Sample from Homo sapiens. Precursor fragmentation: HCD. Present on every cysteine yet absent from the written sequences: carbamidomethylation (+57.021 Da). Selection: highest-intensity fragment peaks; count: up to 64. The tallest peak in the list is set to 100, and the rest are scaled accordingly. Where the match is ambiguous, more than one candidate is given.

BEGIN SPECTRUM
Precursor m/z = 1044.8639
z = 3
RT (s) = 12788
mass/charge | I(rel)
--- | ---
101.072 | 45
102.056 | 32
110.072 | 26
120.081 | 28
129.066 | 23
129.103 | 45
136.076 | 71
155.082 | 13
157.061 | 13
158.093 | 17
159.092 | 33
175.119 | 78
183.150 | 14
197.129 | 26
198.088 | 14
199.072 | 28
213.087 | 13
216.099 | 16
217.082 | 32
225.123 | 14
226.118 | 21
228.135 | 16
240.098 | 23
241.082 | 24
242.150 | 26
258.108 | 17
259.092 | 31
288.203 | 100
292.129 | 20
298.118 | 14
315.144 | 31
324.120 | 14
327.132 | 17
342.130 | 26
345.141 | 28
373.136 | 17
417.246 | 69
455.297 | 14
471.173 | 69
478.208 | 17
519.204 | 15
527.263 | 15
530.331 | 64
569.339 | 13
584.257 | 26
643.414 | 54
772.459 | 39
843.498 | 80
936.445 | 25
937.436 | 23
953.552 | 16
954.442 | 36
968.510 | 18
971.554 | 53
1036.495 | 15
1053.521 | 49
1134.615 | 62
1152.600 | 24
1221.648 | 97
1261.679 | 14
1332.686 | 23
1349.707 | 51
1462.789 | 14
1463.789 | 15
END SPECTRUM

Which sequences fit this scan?
(pyro)-QTEELNKQVVSSSEQLQSYQAEIIELR
Confidence: 0.99

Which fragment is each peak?
- 175.119: y_1+
- 288.203: y_2+
- 417.246: y_3+
- 530.331: y_4+
- 643.414: y_5+
- 772.459: y_6+
- 843.498: y_7+
- 971.554: y_8+
- 1134.615: y_9+
- 1221.648: y_10+
- 1349.707: y_11+
- 1462.789: y_12+
- 213.087: b_2+
- 342.130: b_3+
- 471.173: b_4+
- 584.257: b_5+
- 1053.521: b_9+
- 527.263: b_9++
- 1152.600: b_10+
- 158.093: y_1-NH3+
- 1332.686: y_11-NH3+
- 324.120: b_3-H2O+
- 936.445: b_8-H2O+
- 1036.495: b_9-NH3+
- 198.088: int. QS-H2O
- 199.072: int. SE-H2O
- 216.099: int. QS
- 217.082: int. SE
- 228.135: int. LN
- 240.098: int. EQ-H2O
- 241.082: int. EE-H2O
- 242.150: int. QL
- 258.108: int. EQ
- 259.092: int. EE
- 292.129: int. YQ
- 327.132: int. SEQ-H2O
- 345.141: int. SEQ
- 455.297: int. KQVV
- 101.072: immonium Q
- 102.056: immonium E
- 136.076: immonium Y
- 1463.789: y_12+ M+1